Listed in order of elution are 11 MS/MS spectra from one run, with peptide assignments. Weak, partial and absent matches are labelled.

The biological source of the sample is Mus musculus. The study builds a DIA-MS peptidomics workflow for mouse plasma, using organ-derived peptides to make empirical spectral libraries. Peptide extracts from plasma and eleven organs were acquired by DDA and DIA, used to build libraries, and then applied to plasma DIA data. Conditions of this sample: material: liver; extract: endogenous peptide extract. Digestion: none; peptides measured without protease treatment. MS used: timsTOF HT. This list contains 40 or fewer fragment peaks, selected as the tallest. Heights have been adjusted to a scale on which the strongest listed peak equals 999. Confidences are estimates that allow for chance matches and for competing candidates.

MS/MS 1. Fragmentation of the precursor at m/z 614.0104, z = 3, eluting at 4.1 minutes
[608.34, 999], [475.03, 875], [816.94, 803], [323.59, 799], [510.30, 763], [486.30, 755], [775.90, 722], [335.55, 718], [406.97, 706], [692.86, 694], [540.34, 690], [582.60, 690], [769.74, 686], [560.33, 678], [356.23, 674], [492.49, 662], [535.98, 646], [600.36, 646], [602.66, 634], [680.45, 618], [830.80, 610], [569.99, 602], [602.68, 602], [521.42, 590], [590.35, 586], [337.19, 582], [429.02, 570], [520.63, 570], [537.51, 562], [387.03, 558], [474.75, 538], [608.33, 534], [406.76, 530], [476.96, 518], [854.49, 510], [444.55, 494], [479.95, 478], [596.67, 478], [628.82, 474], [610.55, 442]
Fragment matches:
356.23	y6 2+
406.76	y7 2+
486.30	y4
608.33	parent-NH3 3+
854.49	b14 2+
Proposed peptide: YSSKRKYDTPKPKKN
Confidence in the match: 90%
Alternative assignments: none close
Protein's organism: Mus musculus
Precursor neutral mass: 1839.009 Da

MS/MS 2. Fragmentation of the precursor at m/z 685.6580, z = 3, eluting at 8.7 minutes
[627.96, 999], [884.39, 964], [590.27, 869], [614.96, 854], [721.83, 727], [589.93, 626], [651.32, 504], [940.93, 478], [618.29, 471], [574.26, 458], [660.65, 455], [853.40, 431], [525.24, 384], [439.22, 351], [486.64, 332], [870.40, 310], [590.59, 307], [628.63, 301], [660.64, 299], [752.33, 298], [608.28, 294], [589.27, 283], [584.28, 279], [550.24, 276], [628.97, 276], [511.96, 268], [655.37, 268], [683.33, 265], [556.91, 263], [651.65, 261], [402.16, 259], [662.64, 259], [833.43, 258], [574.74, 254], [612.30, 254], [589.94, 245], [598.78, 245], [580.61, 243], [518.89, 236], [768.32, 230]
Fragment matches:
439.22	b4
574.26	b11 2+
721.83	b14 2+
884.39	b17 2+
940.93	b18 2+
Proposed peptide: TIHSDHEGGNVSAHTSHLVG
Confidence in the match: 90%
Alternative assignments: none close
Precursor neutral mass: 2053.952 Da

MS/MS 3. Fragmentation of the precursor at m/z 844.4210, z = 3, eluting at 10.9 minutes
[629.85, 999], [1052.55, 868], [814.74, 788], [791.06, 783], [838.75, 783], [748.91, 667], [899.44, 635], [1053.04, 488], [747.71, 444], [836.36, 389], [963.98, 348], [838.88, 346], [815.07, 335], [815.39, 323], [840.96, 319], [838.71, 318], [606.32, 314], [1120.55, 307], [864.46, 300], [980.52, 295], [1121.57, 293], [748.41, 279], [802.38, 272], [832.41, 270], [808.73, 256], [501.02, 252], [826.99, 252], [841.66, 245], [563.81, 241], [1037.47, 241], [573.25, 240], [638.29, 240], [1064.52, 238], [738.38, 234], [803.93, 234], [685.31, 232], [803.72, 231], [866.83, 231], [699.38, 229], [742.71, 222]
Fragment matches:
563.81	b10-H2O 2+
573.25	y6
685.31	y13-H2O 2+
748.41	b13 2+
838.75	parent-NH3 3+
899.44	y17 2+
1120.55	b20 2+
Proposed peptide: KYNAEKPKNAIHTYTQAGSHMAA
Confidence in the match: 60%
Alternative assignments: none close
Precursor neutral mass: 2530.241 Da

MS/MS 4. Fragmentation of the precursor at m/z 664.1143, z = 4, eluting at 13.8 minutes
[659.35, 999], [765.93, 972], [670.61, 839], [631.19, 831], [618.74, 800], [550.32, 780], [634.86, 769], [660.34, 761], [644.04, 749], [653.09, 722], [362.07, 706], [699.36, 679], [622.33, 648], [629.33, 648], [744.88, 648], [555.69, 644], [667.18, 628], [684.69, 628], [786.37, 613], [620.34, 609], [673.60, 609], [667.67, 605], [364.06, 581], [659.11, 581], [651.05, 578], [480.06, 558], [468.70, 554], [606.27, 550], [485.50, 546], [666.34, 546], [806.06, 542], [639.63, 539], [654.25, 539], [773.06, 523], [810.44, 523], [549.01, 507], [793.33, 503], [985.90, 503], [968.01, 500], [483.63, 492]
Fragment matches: no ion series assigned
Proposed peptide: none found
Precursor neutral mass: 2652.428 Da

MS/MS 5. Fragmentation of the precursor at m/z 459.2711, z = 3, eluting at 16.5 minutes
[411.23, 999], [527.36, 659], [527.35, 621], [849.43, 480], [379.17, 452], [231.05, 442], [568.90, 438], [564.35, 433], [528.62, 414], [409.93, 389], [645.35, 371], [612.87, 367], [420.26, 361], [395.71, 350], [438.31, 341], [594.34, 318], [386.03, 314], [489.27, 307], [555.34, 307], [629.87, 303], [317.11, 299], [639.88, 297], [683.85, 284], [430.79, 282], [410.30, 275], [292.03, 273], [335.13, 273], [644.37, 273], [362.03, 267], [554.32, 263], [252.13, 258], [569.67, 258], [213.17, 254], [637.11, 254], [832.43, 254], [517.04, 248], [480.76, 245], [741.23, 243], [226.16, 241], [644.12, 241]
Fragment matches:
527.35	y5
594.34	b11 2+
832.43	b8-NH3
849.43	b8
Proposed peptide: GFKSKDSVPKLVA
Confidence in the match: 60%
Alternative assignments: none close
Precursor neutral mass: 1374.791 Da

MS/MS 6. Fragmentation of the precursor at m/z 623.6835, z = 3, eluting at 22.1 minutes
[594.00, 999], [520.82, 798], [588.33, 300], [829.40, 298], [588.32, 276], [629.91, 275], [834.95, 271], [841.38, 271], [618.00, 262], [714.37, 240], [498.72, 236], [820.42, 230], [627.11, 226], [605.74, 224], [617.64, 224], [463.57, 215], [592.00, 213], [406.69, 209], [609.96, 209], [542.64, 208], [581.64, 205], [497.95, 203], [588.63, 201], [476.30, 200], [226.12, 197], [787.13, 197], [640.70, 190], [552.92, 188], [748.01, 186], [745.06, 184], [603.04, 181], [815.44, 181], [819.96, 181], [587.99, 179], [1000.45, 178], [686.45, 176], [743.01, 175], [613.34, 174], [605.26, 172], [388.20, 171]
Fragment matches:
226.12	b2-NH3
406.69	b7-NH3 2+
520.82	y9 2+
618.00	parent-NH3 3+
686.45	y6
714.37	b6
829.40	b7
Proposed peptide: KNKDVEDPEKIKELIA
Confidence in the match: 60%
Alternative assignments: none close
Precursor neutral mass: 1868.029 Da

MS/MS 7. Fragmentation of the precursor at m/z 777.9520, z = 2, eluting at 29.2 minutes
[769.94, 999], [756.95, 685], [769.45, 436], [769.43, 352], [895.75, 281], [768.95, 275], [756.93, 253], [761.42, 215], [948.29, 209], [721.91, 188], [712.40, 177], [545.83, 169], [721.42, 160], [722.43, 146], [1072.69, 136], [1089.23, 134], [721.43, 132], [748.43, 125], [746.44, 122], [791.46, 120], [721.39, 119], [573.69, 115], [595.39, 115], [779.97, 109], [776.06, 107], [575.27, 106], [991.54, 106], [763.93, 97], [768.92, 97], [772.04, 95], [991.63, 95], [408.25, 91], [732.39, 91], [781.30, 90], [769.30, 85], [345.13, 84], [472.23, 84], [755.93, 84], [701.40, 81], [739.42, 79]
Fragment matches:
408.25	y3
595.39	y9 2+
712.40	b11 2+
748.43	b6
768.95	parent-H2O 2+
769.45	parent-NH3 2+
Proposed peptide: MAYRLLRSRLYL
Confidence in the match: 90%
Alternative assignments: none close
Protein's organism: Mus musculus
Precursor neutral mass: 1553.889 Da

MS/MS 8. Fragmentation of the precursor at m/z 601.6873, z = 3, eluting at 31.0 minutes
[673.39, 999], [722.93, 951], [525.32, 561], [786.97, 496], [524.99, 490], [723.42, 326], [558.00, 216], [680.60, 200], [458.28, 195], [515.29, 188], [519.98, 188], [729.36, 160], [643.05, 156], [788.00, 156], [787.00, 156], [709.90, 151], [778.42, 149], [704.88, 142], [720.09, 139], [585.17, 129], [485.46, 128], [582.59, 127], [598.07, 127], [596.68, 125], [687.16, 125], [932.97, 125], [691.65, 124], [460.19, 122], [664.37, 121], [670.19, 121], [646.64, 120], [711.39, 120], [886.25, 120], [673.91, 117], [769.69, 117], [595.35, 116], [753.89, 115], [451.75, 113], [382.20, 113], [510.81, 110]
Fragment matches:
458.28	b4
524.99	y15 3+
525.32	y15 3+ M+1
558.00	y16 3+
595.35	y11 2+
673.39	y13 2+
711.39	b7-NH3
722.93	y14 2+
786.97	y15 2+
Proposed peptide: MVKVGVNGFGRIGRLVT
Confidence in the match: 90%
Alternative assignments: none close
Precursor neutral mass: 1802.040 Da

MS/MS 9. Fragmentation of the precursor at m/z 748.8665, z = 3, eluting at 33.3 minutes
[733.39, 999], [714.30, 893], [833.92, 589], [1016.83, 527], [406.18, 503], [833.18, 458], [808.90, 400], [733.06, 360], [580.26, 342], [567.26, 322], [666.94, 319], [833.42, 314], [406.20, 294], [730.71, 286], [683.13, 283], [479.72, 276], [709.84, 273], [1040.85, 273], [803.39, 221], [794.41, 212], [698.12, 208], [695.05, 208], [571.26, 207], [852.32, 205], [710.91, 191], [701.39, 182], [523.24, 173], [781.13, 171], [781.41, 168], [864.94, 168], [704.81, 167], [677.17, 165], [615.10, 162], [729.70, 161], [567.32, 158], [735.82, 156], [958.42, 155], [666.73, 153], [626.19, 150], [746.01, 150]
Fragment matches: no ion series assigned
Proposed peptide: no confident match
Precursor neutral mass: 2243.578 Da

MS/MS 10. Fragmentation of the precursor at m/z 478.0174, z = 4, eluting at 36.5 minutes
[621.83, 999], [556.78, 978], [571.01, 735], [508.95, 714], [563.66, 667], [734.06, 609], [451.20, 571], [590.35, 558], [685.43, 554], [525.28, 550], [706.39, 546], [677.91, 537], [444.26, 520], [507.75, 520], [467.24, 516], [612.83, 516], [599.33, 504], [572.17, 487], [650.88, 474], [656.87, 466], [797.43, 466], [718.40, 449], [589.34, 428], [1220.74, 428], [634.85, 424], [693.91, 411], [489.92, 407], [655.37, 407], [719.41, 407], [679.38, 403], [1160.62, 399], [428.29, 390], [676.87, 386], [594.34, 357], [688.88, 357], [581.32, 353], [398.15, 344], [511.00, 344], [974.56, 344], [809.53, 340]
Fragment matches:
398.15	b3
451.20	b7 2+
507.75	b8 2+
676.87	b11 2+
685.43	y6
1160.62	b10-CH4SO
Proposed peptide: HMESRIM(ox)IPLKISPLQ
Confidence in the match: 85%
Alternative assignments: none close
Protein's organism: Mus musculus
Precursor neutral mass: 1908.040 Da

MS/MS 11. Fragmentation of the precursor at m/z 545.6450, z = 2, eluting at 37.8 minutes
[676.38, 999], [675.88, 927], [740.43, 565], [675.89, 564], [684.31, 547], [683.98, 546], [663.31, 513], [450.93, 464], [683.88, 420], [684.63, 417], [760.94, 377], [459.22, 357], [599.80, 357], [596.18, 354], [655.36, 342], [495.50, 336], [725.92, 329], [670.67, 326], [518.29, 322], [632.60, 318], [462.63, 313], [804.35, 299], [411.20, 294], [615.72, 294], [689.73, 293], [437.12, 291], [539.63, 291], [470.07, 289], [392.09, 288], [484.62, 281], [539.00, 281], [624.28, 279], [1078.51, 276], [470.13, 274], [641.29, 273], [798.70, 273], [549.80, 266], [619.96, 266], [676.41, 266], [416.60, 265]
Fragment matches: no ion series assigned
Proposed peptide: unassigned
Precursor neutral mass: 1089.275 Da